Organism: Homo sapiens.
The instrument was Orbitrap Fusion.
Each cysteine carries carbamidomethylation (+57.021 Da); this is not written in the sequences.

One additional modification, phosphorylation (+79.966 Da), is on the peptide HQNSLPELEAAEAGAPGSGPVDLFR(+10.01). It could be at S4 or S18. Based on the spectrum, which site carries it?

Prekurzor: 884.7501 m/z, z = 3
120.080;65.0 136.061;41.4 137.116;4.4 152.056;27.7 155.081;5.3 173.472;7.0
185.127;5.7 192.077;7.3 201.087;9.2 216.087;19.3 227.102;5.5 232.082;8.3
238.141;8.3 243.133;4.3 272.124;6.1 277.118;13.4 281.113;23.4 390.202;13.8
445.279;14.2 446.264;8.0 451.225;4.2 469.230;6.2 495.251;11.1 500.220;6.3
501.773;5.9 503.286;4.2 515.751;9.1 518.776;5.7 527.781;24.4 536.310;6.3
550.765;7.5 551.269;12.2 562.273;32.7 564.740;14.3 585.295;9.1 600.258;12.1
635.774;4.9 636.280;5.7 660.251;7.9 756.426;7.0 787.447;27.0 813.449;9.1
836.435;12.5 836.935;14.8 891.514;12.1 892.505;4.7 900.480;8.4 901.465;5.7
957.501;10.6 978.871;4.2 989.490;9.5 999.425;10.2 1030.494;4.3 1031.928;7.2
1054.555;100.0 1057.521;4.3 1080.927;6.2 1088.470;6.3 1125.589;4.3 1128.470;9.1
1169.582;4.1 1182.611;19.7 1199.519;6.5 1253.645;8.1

y10^2+ at 527.781, y10 at 1054.555 and y12 at 1182.611: consistent with S4, not with S18. S4 bears the modification, and the peptide is HQNS(+79.97)LPELEAAEAGAPGSGPVDLFR(+10.01).

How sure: confident
Fragment ions:
- y10, 1054.555
- Imm-F, 120.080
- b5-98, 562.273
- y10^2+, 527.781
- y12, 1182.611
- b9^2+, 564.740
- y3, 445.279
- b10-98^2+, 551.269
- b10^2+, 600.258
- internal PGSGPV, 495.251
- y9, 957.501
- b8, 999.425
- internal EA, 201.087
- b9, 1128.470
- y7, 813.449
- b9-98^2+, 515.751
- y8, 900.480
- y13, 1253.645
- b5, 660.251
- y6, 756.426
- b10, 1199.519
- b8^2+, 500.220
- internal PELE, 469.230
- internal EAA, 272.124
- y10-18^2+, 518.776
- y1, 185.127
- b11^2+ isotope, 636.280
- internal PE, 227.102
- internal PG, 155.081
- b11^2+, 635.774
- b9-98, 1030.494
- internal EL, 243.133
- y11, 1125.589
- b8-98^2+, 451.225